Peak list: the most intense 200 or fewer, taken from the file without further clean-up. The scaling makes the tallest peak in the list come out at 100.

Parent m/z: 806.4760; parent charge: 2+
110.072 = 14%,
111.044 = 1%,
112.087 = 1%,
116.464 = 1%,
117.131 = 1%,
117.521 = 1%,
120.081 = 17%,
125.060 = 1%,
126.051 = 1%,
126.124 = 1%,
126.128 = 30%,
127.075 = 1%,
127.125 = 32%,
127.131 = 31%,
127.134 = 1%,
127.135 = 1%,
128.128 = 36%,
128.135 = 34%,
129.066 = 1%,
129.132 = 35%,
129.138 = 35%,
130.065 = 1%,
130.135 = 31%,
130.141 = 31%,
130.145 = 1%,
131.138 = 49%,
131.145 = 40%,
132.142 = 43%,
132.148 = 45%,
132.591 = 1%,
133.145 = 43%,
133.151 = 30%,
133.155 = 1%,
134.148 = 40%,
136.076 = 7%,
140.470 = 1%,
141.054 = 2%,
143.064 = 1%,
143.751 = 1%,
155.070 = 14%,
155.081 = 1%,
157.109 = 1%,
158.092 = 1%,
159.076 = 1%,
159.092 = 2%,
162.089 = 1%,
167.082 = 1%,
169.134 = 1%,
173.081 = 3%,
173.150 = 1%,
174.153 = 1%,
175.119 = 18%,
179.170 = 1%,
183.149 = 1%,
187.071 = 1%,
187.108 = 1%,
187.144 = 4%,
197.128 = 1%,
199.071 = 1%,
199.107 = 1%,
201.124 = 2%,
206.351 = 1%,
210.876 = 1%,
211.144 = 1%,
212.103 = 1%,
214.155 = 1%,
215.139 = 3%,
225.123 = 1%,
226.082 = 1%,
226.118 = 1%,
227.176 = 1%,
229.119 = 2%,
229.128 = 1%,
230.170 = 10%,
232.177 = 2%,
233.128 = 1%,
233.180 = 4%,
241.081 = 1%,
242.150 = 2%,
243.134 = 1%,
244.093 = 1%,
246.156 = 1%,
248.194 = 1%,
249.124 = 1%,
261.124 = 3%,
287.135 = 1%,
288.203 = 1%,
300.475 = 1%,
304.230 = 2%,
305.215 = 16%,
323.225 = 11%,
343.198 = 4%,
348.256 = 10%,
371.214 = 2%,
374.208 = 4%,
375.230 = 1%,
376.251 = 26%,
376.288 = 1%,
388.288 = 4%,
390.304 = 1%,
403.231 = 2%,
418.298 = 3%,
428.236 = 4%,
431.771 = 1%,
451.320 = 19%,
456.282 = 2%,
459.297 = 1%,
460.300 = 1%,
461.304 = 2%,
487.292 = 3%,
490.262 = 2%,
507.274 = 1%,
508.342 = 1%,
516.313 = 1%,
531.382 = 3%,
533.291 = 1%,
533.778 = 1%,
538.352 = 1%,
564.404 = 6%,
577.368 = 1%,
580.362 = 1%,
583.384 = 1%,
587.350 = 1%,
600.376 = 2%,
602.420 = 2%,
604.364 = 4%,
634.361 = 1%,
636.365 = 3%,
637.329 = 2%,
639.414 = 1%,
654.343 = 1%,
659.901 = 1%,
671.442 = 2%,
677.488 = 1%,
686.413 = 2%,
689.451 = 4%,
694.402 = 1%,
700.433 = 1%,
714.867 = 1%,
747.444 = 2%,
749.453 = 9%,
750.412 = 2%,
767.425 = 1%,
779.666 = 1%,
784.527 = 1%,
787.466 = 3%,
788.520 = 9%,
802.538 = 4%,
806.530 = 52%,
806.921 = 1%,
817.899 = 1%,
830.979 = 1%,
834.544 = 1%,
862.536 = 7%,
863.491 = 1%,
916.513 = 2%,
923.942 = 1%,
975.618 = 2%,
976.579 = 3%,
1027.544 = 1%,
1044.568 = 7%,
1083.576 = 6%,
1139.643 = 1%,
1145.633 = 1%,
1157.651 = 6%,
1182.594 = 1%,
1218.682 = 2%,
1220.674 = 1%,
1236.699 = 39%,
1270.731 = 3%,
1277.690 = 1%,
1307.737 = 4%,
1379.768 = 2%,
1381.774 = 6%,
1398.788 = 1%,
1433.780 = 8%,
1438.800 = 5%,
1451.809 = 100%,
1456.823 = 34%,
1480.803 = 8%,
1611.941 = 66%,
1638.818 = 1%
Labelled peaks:
y1: 175.119
y3: 403.231
y4: 490.262
y5: 637.329
y6: 750.412
y7: 863.491
y8: 976.579
y9: 1139.643
y10: 1236.699
b1: 376.251
b3: 636.365
b4: 749.453
b5: 862.536
b6: 975.618
y1-H2O: 157.109
y1-NH3: 158.092
y2-NH3: 287.135
y10-H2O: 1218.682
a1: 348.256
a5: 834.544
p: 1611.941
PYL internal: 374.208
PYLL internal: 487.292
PYLLL internal: 600.376
PYLLLF internal: 747.444
R-NH3 immonium: 112.087
F immonium: 120.081
Y immonium: 136.076
tag ion: 305.215
reporter ion: 126.124
reporter ion: 126.128
reporter ion: 127.125
reporter ion: 127.131
reporter ion: 127.134
reporter ion: 127.135
reporter ion: 128.128
reporter ion: 128.135
reporter ion: 129.132
reporter ion: 129.138
reporter ion: 130.135
reporter ion: 130.141
reporter ion: 130.145
reporter ion: 131.138
reporter ion: 131.145
reporter ion: 132.142
reporter ion: 132.148
reporter ion: 133.145
reporter ion: 133.151
reporter ion: 133.155
reporter ion: 134.148
Sequences that fit:
1) [TMTpro]-APYLLLFSVER (prob. 0.99)
Formula: C71[13C]7H123N15[15N]2O19; Precursor mass error: +1.1 ppm; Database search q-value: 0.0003

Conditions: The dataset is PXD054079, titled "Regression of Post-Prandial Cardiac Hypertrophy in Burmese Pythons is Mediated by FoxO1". The analysed material came from Python bivittatus. Sample details: material: heart ventricle tissue; mixed: pooled feeding timepoints (TMT multiplex). Digestion of the proteins employed trypsin. MS instrument: Q Exactive HF-X. The software merged each recognised isotope cluster into one peak at charge 1.